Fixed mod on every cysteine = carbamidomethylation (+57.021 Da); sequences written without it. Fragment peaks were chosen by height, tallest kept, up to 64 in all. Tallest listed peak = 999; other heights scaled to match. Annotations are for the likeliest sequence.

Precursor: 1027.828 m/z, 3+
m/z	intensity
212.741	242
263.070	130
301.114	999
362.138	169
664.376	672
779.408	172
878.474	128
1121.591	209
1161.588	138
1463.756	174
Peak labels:
- 664.376: y6
- 779.408: y7
- 878.474: y8
- 1121.591: y10
- 1463.756: y13
- 301.114: b3
- 263.070: internal DM(ox)
- 362.138: internal VDM(ox)
Possible sequences:
  NGEVDM(ox)VETGSQELIDQVKDVDGAVVYR, probability 60%
  something unlisted, probability 40%
Observed mass: 3080.462 Da

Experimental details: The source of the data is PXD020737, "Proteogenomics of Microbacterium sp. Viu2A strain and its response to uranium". This one is from Microbacterium sp. Proteins were cut into peptides with trypsin. The mass spectrometer used for acquisition was Q Exactive HF.